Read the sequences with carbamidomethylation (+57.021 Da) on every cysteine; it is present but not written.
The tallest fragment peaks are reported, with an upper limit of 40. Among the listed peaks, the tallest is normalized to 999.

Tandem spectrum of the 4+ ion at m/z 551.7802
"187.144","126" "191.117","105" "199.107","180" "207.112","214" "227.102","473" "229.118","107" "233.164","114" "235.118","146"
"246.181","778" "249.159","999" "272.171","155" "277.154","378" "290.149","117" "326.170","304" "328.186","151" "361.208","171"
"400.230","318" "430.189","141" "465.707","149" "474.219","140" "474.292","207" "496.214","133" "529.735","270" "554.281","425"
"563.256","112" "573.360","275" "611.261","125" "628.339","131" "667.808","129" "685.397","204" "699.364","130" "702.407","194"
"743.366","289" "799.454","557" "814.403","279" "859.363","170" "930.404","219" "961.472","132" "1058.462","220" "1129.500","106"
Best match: IYAGTEHPHEAQAPEVLDVK
Match confidence: highly likely
Modified residues: none; Precursor mass error: +0.3 ppm; Intensity explained: 62%; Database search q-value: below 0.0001; Species: Ruegeria pomeroyi
Marked peaks:
246.181 → y2
361.208 → y3
474.292 → y4
573.360 → y5
702.407 → y6
799.454 → y7
400.230 → y7 2+
277.154 → b2
667.808 → b12 2+
249.159 → a2
199.107 → int. PE-CO
227.102 → int. PE
229.118 → int. EV
235.118 → int. HP
326.170 → int. PEV
328.186 → int. VLD
554.281 → int. PEVLD
563.256 → int. PHEAQ

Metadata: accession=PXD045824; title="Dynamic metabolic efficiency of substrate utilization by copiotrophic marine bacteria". Organisms in this study: Alteromonas macleodii and Ruegeria pomeroyi DSS-3. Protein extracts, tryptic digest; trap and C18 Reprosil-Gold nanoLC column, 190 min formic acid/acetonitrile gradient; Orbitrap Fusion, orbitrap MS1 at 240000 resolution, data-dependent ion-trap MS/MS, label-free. Sample details: strain: DSS-3; material: cells; medium: acetate. The sample was digested using trypsin. Recorded on Orbitrap Fusion.